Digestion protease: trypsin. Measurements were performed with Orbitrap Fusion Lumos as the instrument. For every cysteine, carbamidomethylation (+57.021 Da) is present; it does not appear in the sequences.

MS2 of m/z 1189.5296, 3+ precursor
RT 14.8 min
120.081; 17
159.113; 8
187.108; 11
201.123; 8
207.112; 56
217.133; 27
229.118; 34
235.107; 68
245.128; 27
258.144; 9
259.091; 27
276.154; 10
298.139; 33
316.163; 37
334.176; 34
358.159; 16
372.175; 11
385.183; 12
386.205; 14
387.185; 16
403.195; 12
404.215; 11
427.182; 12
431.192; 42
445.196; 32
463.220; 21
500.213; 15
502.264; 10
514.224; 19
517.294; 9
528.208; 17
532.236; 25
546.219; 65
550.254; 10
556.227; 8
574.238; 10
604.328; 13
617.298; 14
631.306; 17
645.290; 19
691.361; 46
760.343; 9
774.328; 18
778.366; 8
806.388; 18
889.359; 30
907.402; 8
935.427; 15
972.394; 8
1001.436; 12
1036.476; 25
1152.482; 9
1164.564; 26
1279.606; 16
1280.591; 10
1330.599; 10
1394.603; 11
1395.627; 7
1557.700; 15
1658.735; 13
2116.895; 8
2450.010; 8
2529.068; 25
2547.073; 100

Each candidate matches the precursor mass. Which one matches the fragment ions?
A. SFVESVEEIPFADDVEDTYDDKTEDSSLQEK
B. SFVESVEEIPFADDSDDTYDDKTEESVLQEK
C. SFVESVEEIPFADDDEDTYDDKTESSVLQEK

Option A: SFVESVEEIPFADDVEDTYDDKTEDSSLQEK.

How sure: 99%
Assignments: 120.081 immonium F, 159.113 int(SV-CO), 187.108 int(SV), 201.123 int(SL), 207.112 a2, 217.133 int(PF-CO), 229.118 int(VE), 235.107 b2, 245.128 int(PF), 258.144 y2-H2O, 259.091 int(EE), 276.154 y2, 316.163 b3-H2O, 334.176 b3, 358.159 int(VEE), 372.175 int(EEI), 386.205 y3-H2O, 387.185 y3-NH3, 404.215 y3, 431.192 int(PFAD), 463.220 b4, 517.294 y4, 532.236 b5-H2O, 546.219 int(PFADD), 550.254 b5, 604.328 y5, 631.306 b6-H2O, 645.290 int(PFADDV), 691.361 y6, 760.343 b7-H2O, 778.366 b7, 806.388 y7, 907.402 b8, 935.427 y8, 1001.436 y17++, 1036.476 y9, 1164.564 y10, 1279.606 y11, 1330.599 y23++, 1394.603 y12, 1557.700 y13, 1658.735 y14, 2116.895 y18, 2450.010 y21, 2529.068 y22-H2O, 2547.073 y22